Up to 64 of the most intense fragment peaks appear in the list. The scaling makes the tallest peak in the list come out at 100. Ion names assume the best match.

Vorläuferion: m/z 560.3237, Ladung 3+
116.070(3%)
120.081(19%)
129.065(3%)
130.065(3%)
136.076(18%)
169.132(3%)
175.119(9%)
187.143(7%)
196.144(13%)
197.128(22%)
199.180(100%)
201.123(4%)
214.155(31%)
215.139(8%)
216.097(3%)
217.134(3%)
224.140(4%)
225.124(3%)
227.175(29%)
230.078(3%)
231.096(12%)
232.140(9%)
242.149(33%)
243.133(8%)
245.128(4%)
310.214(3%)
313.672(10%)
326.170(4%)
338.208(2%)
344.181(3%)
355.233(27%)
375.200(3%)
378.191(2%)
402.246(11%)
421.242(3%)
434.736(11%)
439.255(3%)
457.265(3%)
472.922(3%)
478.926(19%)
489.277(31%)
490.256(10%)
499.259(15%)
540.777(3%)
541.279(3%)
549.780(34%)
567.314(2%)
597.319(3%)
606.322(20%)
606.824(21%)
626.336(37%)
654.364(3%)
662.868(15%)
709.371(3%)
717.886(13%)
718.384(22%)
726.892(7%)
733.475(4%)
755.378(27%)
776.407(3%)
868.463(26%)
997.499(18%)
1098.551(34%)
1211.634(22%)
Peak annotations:
a2+ 199.180
y6+ 626.336
y10++ 549.780
y10+ 1098.551
int. IQ 242.149
int. IQ-CO 214.155
y5+ 489.277
b2+ 227.175
b3+ 355.233
y7+ 755.378
y8+ 868.463
y13-NH3++ 718.384
y11+ 1211.634
int. LT-H2O 197.128
y11++ isotope 606.824
y11++ 606.322
y9+ 997.499
y12++ 662.868
y9++ 499.259
y13-H2O++ 717.886
int. TE 231.096
y8++ 434.736
y4+ 402.246
y9-H2O++ 490.256
y6++ 313.672
y2+ 232.140
y1+ 175.119
int. EL 243.133
int. LT 215.139
int. LT-CO 187.143
y13++ 726.892
int. LTE-H2O 326.170
y11-H2O++ 597.319
int. EL-H2O 225.124
y10-H2O++ isotope 541.279
y10-H2O++ 540.777
int. LTE 344.181
int. ILTE 457.265
y7++ 378.191
b3-NH3+ 338.208
Best candidate: LIQILTELEHSGIGR (0.99)
Mods: none; Molecular formula: C74H127N21O23; Calculated monoisotopic mass: 1677.9414 Da; From protein: Serine/threonine-protein kinase mTOR (MTOR, P42345); Order not fixed by the main ion series: G12-I13

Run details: Material from Homo sapiens was analysed. Sample conditions: strain: HCA2-hTert; material: primary fibroblasts; genotype: ATG7 knockout; treatment: heavy SILAC labeling (13C6 Arg, 13C6 Lys); time: 2 days of labeling; medium: SILAC MEM with 15% dialyzed FBS; setting: confluent quiescent culture. Frag. method: HCD.